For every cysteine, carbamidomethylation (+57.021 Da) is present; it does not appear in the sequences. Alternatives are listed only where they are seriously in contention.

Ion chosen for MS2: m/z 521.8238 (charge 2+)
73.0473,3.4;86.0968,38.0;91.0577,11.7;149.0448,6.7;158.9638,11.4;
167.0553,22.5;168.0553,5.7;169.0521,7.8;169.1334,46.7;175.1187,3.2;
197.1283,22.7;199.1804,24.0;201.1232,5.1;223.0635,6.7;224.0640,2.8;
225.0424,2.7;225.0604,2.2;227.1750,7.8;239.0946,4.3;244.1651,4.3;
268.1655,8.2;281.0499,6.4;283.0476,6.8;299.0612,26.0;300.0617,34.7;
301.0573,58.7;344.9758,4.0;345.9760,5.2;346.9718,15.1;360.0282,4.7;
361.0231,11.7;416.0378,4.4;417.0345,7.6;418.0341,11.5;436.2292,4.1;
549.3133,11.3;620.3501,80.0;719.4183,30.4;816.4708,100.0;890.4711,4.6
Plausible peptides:
1. LLPVALNFR, secure
Share of listed intensity explained: 56%
Cleavages seen: 6 of 8
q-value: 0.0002
Protein match: ABC-1 domain-containing protein (NVIE_027970, A0A060HKN0)
Annotation: 175.1187: y1; 436.2292: y3; 549.3133: y4; 620.3501: y5; 719.4183: y6; 816.4708: y7; 227.1750: b2; 199.1804: a2; 169.1334: PV-28 internal; 197.1283: PV internal; 268.1655: PVA internal; 86.0968: Imm-L/I

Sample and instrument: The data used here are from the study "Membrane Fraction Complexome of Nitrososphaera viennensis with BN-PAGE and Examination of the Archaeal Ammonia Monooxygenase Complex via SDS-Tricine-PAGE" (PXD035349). Organism(s): Nitrososphaera viennensis EN76. Protein digestion was performed with trypsin. Data were collected on Q Exactive HF. Fragment m/z values are singly charged equivalents where a charge could be assigned, and as recorded otherwise.